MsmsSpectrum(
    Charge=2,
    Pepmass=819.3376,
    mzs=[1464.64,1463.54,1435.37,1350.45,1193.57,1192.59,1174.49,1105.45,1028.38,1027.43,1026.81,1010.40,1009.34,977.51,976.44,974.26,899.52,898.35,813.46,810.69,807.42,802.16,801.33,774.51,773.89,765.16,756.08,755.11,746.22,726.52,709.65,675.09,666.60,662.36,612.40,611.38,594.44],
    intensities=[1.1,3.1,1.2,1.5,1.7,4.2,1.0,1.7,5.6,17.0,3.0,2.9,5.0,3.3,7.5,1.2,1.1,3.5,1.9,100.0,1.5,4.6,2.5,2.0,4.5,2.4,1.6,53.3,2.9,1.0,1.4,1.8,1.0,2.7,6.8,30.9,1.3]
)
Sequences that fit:
- EC(+57.02)RSEYSDC(+57.02)YIR	99%
PTMs: carbamidomethylation on C2 and carbamidomethylation on C9
Calculated monoisotopic mass: 1636.6610 Da
Mass error: -0.2 ppm
Bond coverage: 5 of 11
Protein match: Ribulose bisphosphate carboxylase small subunit (cbbS, Q44178)
Measured neutral mass: 1636.661 Da
Assigned peaks:
y4 611.38
y7 +YSD 976.44
y9 +SE 1192.59
y11 2+ +C(+57.02)R 755.11
b5 662.36
b8 +YSD 1027.43
b11 +C(+57.02)YI 1463.54
b6-H2O 807.42
b8-H2O 1009.34
p-H2O 2+ 810.69
y4 isotope 612.40
y7 isotope 977.51
b8 isotope 1028.38
y9 isotope 1193.57
b11 isotope 1464.64

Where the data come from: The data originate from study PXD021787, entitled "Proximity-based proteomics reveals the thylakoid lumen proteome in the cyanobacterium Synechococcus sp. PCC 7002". Species listed for the study: Synechococcus sp. and Picosynechococcus sp. PCC 7002. APEX2 proximity labelling was used to map the thylakoid lumen proteome of the cyanobacterium Synechococcus sp. PCC 7002. Biotinylated proteins from cells expressing lumen-targeted PsbU-APEX2 were compared with those from cells expressing cytoplasmic GFP-APEX2 (two independent samples each) by label-free proteomics. Experimental condition: strain: PCC 7002; material: cells; medium: A+ medium, 37 °C, continuous light; treatment: biotin-phenol 2.5 mM 30 min then H2O2 10 mM 1 min (APEX2 labelling); extract: streptavidin enrichment of biotinylated proteins, on-bead trypsin digest. The protease here was trypsin. The peptides were measured on Q Exactive HF-X. The fragment scans are low resolution (about ±0.5 m/z).